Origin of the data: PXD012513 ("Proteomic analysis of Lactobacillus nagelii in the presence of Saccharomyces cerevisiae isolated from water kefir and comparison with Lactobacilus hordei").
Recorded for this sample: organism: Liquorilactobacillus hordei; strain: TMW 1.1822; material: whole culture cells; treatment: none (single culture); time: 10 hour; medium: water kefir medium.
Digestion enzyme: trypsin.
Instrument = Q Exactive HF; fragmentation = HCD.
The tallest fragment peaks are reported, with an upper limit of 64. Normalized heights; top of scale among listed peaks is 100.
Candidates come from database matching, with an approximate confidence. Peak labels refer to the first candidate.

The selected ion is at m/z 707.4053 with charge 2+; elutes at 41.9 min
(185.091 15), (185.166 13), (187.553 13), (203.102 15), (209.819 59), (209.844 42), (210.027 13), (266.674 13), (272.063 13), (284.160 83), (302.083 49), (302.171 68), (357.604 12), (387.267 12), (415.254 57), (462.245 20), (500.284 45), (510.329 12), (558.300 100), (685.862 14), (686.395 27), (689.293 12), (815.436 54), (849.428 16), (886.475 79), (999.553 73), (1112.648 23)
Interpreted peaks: [(558.300, "y5"), (686.395, "y6 +K"), (815.436, "y7 +E"), (886.475, "y8 +A"), (999.553, "y9 +L"), (500.284, "y9²⁺"), (1112.648, "y10 +I"), (203.102, "b2 +TT"), (302.171, "b3 +V"), (415.254, "b4 +I"), (185.091, "b2-H2O"), (284.160, "b3-H2O"), (510.329, "b5-H2O")]
Ranking:
- TTVILAEKPSQAR, 99%
Modified residues: none; Molecular formula: C61H108N18O20; Calculated monoisotopic mass: 1412.7987 Da; Matched intensity: 69%; Bonds covered: 7 of 12; Observed mass: 1412.796 Da